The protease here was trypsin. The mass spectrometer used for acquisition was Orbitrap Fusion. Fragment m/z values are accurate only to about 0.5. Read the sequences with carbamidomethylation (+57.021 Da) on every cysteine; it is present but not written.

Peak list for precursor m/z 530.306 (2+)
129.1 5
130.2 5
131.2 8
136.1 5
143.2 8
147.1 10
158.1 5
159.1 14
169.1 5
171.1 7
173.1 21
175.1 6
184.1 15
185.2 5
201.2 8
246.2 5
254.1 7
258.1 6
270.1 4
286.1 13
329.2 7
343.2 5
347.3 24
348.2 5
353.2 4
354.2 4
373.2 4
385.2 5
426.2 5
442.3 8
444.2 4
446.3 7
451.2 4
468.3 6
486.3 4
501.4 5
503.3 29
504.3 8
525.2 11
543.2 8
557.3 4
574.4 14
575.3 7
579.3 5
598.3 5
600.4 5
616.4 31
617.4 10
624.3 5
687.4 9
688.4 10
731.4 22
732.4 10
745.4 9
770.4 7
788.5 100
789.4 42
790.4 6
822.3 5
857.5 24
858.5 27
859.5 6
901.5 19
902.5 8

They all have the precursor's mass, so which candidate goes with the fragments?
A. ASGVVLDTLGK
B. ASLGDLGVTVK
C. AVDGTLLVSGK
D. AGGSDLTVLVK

Candidate B: ASLGDLGVTVK. Match counts for b and y ions: 6 for A, 14 for B, 8 for C and 4 for D.

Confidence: 0.99
Interpreted peaks:
ion	m/z
y8	788.5
y8 isotope	789.4
y6	616.4
y5	503.3
y3	347.3
y7	731.4
y9	901.5
b2	159.1
y1	147.1
y6 isotope	617.4
y7 isotope	732.4
y9-H2O++	442.3
y9 isotope	902.5
a2	131.2
y5 isotope	504.3
b3-H2O	254.1
y4	446.3
y8-H2O	770.4
y2	246.2
b5-H2O	426.2
y6-H2O	598.3
y1-H2O	129.1
b6	557.3
b5	444.2